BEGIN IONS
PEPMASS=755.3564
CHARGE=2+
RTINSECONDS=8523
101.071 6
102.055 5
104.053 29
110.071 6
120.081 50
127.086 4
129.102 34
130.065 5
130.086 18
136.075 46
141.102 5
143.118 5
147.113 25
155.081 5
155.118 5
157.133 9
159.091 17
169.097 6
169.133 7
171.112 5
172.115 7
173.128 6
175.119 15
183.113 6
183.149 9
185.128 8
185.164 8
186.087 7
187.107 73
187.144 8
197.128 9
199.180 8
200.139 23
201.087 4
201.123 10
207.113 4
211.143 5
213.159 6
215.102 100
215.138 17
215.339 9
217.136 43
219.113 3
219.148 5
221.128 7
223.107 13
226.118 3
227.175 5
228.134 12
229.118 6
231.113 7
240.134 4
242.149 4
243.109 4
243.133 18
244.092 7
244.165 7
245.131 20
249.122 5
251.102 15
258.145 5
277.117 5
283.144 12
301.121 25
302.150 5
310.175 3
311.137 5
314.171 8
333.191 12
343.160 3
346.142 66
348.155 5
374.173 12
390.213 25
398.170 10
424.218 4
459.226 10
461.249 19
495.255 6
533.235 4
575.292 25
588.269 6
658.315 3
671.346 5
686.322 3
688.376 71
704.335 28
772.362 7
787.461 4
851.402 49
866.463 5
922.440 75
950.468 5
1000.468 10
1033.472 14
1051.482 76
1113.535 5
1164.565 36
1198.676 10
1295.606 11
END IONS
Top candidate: unknown
Measured neutral mass: 1508.698 Da

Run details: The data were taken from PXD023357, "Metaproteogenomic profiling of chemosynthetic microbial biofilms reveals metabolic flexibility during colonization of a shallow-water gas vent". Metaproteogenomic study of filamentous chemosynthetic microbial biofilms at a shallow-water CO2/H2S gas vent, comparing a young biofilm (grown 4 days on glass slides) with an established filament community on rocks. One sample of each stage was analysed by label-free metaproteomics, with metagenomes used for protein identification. Recorded for this sample: organism: microbial mat metagenome (Epsilon- and Gammaproteobacteria); material: filamentous microbial biofilm; setting: shallow-water marine gas vent, about 3 m depth; extract: total protein, Laemmli buffer and urea, in-gel trypsin digest; method: label-free nanoLC-MS/MS, C18, Q Exactive HF, data-dependent acquisition. The digest was prepared with trypsin.